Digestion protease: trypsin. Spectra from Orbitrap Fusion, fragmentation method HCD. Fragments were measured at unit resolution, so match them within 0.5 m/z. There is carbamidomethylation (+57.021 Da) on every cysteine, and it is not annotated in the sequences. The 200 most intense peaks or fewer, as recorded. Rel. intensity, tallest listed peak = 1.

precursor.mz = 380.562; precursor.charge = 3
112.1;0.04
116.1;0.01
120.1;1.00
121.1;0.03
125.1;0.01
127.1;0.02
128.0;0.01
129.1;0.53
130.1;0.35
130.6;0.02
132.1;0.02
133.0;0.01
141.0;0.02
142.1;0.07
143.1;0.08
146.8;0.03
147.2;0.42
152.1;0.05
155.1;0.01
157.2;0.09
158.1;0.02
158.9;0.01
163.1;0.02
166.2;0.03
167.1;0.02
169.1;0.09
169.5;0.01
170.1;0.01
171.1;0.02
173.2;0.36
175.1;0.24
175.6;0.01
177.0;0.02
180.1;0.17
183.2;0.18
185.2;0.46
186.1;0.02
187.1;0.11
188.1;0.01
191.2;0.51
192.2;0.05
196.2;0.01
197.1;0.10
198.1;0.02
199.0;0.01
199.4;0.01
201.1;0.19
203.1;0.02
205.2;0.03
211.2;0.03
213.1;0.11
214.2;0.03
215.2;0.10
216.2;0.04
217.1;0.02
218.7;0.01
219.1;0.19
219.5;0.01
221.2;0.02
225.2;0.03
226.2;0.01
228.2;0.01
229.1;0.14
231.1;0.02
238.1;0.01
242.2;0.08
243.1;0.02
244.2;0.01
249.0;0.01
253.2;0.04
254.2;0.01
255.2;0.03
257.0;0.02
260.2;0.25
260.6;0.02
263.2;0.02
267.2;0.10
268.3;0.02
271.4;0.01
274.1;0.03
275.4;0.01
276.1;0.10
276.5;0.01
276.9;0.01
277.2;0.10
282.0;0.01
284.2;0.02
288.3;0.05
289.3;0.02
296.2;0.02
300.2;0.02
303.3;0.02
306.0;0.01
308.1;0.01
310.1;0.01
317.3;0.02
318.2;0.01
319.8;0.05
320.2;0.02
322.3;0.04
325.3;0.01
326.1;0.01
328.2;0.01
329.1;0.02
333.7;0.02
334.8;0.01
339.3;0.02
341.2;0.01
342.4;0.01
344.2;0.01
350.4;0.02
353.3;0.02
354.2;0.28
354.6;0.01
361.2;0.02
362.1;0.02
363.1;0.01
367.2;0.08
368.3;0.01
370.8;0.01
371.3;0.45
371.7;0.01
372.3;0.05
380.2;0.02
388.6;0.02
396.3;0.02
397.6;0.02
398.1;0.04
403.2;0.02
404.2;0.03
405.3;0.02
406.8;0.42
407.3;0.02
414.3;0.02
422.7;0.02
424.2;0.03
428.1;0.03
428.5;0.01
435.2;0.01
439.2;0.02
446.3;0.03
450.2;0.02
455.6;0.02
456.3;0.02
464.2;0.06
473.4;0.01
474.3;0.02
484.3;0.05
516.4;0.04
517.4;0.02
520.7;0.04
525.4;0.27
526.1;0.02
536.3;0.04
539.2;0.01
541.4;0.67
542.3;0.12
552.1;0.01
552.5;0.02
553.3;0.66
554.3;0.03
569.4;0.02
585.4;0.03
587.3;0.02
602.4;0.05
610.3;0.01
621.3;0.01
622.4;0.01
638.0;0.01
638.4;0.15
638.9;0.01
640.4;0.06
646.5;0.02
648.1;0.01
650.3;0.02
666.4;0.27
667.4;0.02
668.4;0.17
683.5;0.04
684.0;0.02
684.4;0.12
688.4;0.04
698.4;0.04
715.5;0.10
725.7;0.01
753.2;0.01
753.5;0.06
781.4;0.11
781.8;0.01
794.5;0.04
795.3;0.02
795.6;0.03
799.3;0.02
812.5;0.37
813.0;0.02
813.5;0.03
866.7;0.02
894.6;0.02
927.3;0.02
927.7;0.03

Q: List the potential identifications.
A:
1) VLDPLRGELK: 0.99

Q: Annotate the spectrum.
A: [(129.1, "y1-H2O"), (147.2, "y1"), (185.2, "a2"), (213.1, "b2"), (260.2, "y2"), (367.2, "b7-H2O²⁺"), (406.8, "y7²⁺"), (446.3, "y4"), (602.4, "y5"), (715.5, "y6"), (812.5, "y7"), (927.7, "y8")]

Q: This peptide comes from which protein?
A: U-box domain-containing protein (AB1Y20_011561, A0AB34IGV7), residues 178 to 187.